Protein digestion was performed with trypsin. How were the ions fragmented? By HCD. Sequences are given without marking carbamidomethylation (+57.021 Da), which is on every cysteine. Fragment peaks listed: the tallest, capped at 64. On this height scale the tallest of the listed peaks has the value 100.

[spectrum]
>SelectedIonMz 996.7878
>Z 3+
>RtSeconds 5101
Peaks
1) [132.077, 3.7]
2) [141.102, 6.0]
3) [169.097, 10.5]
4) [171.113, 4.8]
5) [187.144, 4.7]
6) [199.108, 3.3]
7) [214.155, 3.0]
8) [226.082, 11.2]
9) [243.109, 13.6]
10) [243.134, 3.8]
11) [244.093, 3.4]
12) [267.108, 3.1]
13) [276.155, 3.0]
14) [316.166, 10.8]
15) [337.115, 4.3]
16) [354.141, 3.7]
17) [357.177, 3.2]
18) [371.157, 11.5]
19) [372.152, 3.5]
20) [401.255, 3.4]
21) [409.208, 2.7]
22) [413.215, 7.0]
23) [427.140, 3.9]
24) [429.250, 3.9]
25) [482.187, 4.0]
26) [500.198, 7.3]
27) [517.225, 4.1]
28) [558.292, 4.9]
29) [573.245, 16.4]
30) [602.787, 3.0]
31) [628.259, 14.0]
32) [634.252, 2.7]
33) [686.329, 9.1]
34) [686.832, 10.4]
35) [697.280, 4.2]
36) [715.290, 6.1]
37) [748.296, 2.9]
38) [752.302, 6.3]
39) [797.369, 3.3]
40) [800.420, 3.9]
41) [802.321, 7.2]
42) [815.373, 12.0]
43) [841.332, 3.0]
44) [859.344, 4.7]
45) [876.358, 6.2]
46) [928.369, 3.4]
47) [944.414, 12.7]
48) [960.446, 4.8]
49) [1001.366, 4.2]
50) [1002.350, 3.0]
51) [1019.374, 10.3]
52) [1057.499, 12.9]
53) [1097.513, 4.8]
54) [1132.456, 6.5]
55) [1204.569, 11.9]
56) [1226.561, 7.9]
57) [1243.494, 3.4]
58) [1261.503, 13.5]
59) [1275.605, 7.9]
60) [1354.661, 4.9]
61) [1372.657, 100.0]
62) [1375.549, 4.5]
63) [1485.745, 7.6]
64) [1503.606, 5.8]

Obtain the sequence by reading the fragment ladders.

Taking the precursor at m/z 996.7878 with its charge of 3+, we get a neutral mass of 2987.342 Da.

The y ladder begins at 19.018 (water plus a proton) and is read from the C-terminus:
y2 276.155: +257.137 = tentatively E + K, or R + T, order unknown
y3 413.215: +137.060 = H
y4 573.245: +160.030 = C(+57.02)
y5 686.329: +113.084 = L/I
y6 815.373: +129.044 = E
y7 944.414: +129.041 = E
y8 1057.499: +113.085 = L/I
y9 1204.569: +147.070 = F
y10 1275.605: +71.036 = A
y11 1372.657: +97.052 = P
y12 1485.745: +113.088 = L/I
MH+ minus the last y ion: 1502.60 = residues left unassigned

b series, N-terminal end first, starting from the mass of a proton (1.007):
b2 199.108: +198.101 = tentatively P + T, order unknown
b4 371.157: +172.049 = tentatively D + G, order unknown
b5 500.198: +129.041 = E
b6 628.259: +128.061 = Q
b7 715.290: +87.031 = S
b8 802.321: +87.031 = S
b9 859.344: +57.023 = G
b10 1019.374: +160.030 = C(+57.02)
b11 1132.456: +113.082 = L/I
b12 1261.503: +129.047 = E
b13 1375.549: +114.046 = N
b14 1503.606: +128.057 = Q

That gives {198.101}{172.049}EQSSGCLENQLPAFLEELCH{257.137}; these steps do not settle the rest. L = Leu or Ile.

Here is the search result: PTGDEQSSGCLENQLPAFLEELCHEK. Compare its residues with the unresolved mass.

198.101 Da is PT, whose residues add up to 198.100.
172.049 Da is GD, whose residues add up to 172.048.
257.137 Da is EK, whose residues add up to 257.138.
Calculated mass 2987.328 Da; observed 2987.342 Da.

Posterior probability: 99%
Identified fragments: 141.102 [int PA-CO], 169.097 [int PA], 171.113 [a2+], 199.108 [b2+], 226.082 [int EN-H2O], 243.109 [int NQ], 243.134 [int LE], 244.093 [int EN], 267.108 [int HE], 276.155 [y2+], 316.166 [int PAF], 354.141 [int ENQ-H2O], 357.177 [int LEN], 371.157 [b4+], 372.152 [int ENQ], 413.215 [y3+], 427.140 [int CHE], 429.250 [int LPAF], 482.187 [b5-H2O+], 500.198 [b5+], 558.292 [int PAFLE], 573.245 [y4+], 602.787 [y9++], 628.259 [b6+], 686.329 [y5+], 686.832 [y11++], 697.280 [b7-H2O+], 715.290 [b7+], 797.369 [y6-H2O+], 802.321 [b8+], 815.373 [y6+], 841.332 [b9-H2O+], 859.344 [b9+], 944.414 [y7+], 1001.366 [b10-H2O+], 1002.350 [b10-NH3+], 1019.374 [b10+], 1057.499 [y8+], 1132.456 [b11+], 1204.569 [y9+], 1243.494 [b12-H2O+], 1261.503 [b12+], 1275.605 [y10+], 1372.657 [y11+], 1375.549 [b13+], 1485.745 [y12+], 1503.606 [b14+]